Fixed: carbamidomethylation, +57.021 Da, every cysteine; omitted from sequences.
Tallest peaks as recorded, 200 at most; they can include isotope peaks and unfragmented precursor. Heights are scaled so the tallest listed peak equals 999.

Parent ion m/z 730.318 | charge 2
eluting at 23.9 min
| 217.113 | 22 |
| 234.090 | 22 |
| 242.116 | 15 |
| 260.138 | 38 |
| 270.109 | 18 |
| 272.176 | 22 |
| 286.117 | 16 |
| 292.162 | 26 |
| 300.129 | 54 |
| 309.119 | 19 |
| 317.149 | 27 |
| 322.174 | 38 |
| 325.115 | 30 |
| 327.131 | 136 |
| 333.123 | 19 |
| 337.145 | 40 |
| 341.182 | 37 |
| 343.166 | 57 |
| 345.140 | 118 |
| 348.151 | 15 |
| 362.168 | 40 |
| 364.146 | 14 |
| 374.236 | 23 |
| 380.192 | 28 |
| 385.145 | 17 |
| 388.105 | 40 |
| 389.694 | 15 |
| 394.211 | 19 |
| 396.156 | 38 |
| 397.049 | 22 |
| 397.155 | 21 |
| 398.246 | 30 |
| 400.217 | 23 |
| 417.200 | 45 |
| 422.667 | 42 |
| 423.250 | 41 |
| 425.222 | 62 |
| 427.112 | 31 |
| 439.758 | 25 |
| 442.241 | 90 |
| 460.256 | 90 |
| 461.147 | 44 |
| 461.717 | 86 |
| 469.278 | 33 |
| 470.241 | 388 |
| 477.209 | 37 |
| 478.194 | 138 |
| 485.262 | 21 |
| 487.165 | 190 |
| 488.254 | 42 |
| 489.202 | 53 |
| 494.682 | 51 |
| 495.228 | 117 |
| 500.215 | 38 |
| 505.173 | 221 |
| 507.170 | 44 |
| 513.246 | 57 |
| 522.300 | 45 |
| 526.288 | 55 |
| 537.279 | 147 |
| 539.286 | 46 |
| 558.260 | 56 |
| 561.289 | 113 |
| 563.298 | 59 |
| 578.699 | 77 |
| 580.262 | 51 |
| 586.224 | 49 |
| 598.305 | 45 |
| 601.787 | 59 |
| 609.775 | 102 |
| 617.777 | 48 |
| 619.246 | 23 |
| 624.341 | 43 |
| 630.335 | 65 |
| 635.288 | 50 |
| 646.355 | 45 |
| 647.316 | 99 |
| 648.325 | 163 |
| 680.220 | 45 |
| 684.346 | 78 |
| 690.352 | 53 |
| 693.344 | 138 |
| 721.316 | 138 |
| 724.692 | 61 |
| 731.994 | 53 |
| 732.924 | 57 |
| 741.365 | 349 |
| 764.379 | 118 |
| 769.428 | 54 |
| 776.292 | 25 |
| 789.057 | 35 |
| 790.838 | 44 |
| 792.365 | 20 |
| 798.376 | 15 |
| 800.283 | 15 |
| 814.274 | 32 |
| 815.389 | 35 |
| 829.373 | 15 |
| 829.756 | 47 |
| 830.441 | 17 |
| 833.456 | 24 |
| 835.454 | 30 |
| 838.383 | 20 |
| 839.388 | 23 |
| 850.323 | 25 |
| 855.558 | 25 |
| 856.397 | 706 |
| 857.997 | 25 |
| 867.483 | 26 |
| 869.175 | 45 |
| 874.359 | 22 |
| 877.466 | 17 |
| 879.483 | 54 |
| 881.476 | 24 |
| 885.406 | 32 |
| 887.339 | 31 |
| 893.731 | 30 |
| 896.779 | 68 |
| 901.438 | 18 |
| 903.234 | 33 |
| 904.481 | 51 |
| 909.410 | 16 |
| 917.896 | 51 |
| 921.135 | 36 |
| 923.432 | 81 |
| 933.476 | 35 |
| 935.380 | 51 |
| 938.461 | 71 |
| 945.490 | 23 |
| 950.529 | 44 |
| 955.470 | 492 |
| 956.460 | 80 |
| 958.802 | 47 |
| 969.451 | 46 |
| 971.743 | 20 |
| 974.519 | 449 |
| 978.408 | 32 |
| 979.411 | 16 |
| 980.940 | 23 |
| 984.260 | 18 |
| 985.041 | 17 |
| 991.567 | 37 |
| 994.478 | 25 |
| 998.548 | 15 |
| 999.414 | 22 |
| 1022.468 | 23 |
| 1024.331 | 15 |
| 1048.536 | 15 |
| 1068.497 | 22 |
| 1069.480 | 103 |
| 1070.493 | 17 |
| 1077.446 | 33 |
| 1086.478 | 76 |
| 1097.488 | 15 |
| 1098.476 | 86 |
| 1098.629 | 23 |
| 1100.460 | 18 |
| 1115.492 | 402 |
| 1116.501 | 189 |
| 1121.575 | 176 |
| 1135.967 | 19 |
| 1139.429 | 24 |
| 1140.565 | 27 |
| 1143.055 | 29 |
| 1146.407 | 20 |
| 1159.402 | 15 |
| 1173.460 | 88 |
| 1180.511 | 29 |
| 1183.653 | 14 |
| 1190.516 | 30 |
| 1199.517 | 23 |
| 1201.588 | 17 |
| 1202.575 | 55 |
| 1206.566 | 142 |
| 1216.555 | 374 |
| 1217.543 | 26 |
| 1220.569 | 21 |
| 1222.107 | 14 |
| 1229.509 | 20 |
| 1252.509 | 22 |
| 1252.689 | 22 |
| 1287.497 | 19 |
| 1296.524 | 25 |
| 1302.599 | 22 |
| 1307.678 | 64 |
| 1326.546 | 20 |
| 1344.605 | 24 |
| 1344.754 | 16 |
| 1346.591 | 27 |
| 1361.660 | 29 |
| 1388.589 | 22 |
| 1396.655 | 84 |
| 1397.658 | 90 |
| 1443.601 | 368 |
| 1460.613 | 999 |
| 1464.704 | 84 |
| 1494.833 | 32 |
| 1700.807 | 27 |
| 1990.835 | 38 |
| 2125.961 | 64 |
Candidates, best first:
* N[+0.9840]GATCVDGFNTFR	very high, 98%
PTMs: deamidation on N1 | Source protein: Versican core protein (VCAN, P13611) | Location: 3138-3150 | Protein's organism: Homo sapiens | Order not shown by the fragments: G2-A3, N10-R13
Matched peaks:
  537.279 y(4)
  684.346 y(5)
  741.365 y(6)
  856.397 y(7)
  955.470 y(8)
  1115.492 y(9)
  558.260 y(9)++
  1216.555 y(10)
  1344.605 y(12)
  345.140 b(4)
  505.173 b(5)
  776.292 b(8)
  838.383 y(7)-H2O
  1097.488 y(9)-H2O
  1098.476 y(9)-NH3
  1199.517 y(10)-NH3
  635.288 y(11)-H2O++
  327.131 b(4)-H2O
  487.165 b(5)-H2O
  586.224 b(6)-H2O
  317.149 a(4)
  721.316 precursor-H2O++
  333.123 ATC internal
  1116.501 y(9) isotope

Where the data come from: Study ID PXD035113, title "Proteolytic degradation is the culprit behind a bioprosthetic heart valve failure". Taxonomy: Homo sapiens. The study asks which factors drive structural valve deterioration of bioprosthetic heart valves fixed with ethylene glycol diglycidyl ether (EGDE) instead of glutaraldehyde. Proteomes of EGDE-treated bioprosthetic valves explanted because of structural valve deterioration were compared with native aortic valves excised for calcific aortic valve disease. The peptides result from digestion with trypsin. For these measurements the instrument was maXis.